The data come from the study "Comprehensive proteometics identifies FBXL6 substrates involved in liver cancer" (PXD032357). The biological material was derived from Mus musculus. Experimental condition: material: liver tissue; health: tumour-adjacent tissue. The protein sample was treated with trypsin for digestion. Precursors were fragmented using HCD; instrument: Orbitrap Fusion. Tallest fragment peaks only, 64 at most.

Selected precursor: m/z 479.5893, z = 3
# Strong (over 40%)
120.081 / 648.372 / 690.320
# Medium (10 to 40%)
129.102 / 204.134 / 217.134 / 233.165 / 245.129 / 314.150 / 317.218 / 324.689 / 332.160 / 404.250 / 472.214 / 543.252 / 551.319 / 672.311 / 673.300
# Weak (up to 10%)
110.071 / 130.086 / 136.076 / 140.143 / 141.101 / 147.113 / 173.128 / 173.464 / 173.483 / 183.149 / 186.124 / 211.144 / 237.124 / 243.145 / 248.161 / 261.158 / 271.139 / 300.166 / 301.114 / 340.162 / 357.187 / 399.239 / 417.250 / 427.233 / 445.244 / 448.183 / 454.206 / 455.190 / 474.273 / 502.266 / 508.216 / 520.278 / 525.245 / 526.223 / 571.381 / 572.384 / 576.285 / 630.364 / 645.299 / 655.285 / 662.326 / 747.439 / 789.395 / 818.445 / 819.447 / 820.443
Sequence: K(+114.04)NDAFVPFSIGK
Reliability: very high
Modifications: a diglycine remnant of ubiquitin on K1; Chemical formula: C66H101N17O19; Theoretical neutral mass: 1435.7460 Da; Precursor mass error: +0.1 ppm; Bonds covered: 10 of 11; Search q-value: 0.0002; Organism: Mus musculus
Assignments: 120.081 [imm. F], 129.102 [y1-H2O], 130.086 [y1-NH3], 147.113 [y1], 186.124 [y2-H2O], 204.134 [y2], 217.134 [internal-PF-CO], 245.129 [internal-PF], 301.114 [internal-NDA], 314.150 [internal-PFS-H2O], 317.218 [y3], 324.689 [y6++], 332.160 [internal-PFS], 340.162 [b2-NH3], 357.187 [b2], 404.250 [y4], 445.244 [internal-PFSI], 448.183 [internal-NDAF], 454.206 [b3-H2O], 455.190 [b3-NH3], 472.214 [b3], 474.273 [y9-H2O++], 502.266 [internal-PFSIG], 525.245 [b4-H2O], 526.223 [b4-NH3], 543.252 [b4], 551.319 [y5], 630.364 [y6-H2O], 648.372 [y6], 662.326 [a5], 672.311 [b5-H2O], 673.300 [b5-NH3], 690.320 [b5], 747.439 [y7], 789.395 [b6]